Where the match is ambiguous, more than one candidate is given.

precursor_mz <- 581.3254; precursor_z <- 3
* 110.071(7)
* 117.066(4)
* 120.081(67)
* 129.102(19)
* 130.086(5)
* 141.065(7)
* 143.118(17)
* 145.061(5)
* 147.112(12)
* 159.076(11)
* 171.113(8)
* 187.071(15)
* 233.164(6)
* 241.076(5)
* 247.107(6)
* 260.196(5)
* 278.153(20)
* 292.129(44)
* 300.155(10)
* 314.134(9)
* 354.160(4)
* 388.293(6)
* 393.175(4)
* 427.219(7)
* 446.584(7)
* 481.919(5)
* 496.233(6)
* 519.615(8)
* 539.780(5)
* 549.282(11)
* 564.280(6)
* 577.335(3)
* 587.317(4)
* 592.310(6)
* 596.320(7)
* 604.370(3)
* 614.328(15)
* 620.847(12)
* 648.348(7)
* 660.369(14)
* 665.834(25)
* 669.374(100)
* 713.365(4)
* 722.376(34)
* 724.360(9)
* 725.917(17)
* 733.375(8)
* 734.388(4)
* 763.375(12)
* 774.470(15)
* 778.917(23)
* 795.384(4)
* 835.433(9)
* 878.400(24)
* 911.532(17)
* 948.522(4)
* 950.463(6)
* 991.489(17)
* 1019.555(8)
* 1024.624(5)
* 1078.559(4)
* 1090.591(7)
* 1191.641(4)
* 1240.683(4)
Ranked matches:
1. SGFLPSELHGLTDKLK (0.90)
Elemental formula: C79H128N20O24
Calculated mass: 1740.9410 Da
Explained intensity: 54%
Backbone bonds with an ion: 11 of 15
Source protein: Alanine racemase (Amuc_1850, B2UN53)
Order taken from the database: S1-G2, E7-L8, G10-L11, T12-D13
Marked peaks:
immonium H 110.07
a2 117.07
immonium F 120.08
y1-18 129.10
y1-17 130.09
int GL-28 143.12
b2 145.06
y1 147.11
int GL 171.11
y2 260.20
b3 292.13
int PSE 314.13
y3 388.29
int LPSE 427.22
int PSELH 564.28
y10(2+) 577.34
y5 604.37
y11(2+) 620.85
y12-18(2+) 660.37
y12(2+) 669.37
y13(2+) 725.92
b14-17(2+) 733.38
y7 774.47
y8 911.53
b9-18 950.46
y11 1240.68

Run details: Sample: Akkermansia muciniphila ATCC BAA-835. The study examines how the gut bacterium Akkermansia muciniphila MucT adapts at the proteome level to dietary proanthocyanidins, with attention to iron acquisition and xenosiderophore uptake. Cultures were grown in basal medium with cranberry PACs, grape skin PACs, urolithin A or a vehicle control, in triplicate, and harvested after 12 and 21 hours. Sample details: strain: MucT (ATCC BAA-835); material: cells; medium: basal medium; treatment: vehicle control; time: 21 h. The digesting enzyme was trypsin. The instrument was Orbitrap Exploris 480, and the fragmentation method was HCD.